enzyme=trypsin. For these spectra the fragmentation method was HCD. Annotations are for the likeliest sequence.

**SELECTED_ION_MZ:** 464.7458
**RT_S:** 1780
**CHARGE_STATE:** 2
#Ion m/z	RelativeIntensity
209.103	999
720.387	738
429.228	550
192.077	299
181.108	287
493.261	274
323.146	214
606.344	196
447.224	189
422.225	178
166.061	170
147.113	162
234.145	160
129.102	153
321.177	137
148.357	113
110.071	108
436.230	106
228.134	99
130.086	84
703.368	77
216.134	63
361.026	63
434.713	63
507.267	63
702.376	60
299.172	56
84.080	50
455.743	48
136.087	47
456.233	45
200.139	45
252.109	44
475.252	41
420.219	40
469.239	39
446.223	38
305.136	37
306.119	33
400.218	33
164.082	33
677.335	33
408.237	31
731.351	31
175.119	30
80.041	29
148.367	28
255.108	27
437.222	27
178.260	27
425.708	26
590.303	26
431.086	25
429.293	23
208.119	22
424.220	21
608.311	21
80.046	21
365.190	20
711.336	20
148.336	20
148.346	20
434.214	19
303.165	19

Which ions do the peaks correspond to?
y1 +K at 147.11 | y2 +S at 234.15 | y3 +S at 321.18 | y4 +T at 422.23 | y5 +A at 493.26 | y6 +I at 606.34 | y7 +N at 720.39 | y8++ +H at 429.23 | b2 +AH at 209.10 | b3 +N at 323.15 | b4 +I at 436.23 | b5 +A at 507.27 | b6 +T at 608.31 | y1-H2O at 129.10 | y1-NH3 at 130.09 | y2-H2O at 216.13 | y3-H2O at 303.17 | y5-H2O at 475.25 | y7-H2O at 702.38 | y7-NH3 at 703.37 | y8-H2O++ at 420.22 | b3-H2O at 305.14 | b3-NH3 at 306.12 | b6-H2O at 590.30 | b7-H2O at 677.34 | a2 at 181.11 | a4 at 408.24 | p-H2O++ at 455.74 | p-NH3++ at 456.23 | internal NI-CO at 200.14 | internal NI at 228.13 | internal HN at 252.11 | internal NIA at 299.17 | internal HNI at 365.19 | internal NIAT at 400.22 | imm. K-NH3 at 84.08 | imm. H at 110.07

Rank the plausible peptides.
AHNIATSSK
Assignment confidence: secure, 99%

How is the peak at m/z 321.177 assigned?
The peak at m/z 321.177 is assigned to y3, which represents the last 3 residues (SSK), charge 1+.

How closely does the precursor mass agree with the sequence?
The calculated m/z equals 464.7460; accordingly, the error equals -0.4 ppm.

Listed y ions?
y1, y2, y3, y4, y5, y6, y7 and y8.